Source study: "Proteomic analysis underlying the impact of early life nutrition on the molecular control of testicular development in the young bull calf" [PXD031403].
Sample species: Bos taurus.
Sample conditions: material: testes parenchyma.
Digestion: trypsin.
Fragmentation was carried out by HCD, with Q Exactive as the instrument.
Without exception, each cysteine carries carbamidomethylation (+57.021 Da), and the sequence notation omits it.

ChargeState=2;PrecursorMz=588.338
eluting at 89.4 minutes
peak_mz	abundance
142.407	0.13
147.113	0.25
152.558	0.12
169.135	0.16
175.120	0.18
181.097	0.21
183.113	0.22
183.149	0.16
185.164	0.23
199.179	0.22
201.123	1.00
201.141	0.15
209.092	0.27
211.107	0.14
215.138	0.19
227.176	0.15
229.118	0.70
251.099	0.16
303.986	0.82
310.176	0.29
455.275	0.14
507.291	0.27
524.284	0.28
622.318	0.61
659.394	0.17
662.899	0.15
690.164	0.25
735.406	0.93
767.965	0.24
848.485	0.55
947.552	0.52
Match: EVVLLDFAAAK [0.99]
PTMs: none; Chemical formula: C55H90N12O16; Explained intensity: 57%; Organism: Bos taurus
Matched peaks: 201.123 is a2; 735.406 is y7; 229.118 is b2; 622.318 is y6; 848.485 is y8; 947.552 is y9; 310.176 is b3-H2O; 507.291 is y5; 147.113 is y1; 199.179 is LL-CO internal; 227.176 is LL internal; 211.107 is b2-H2O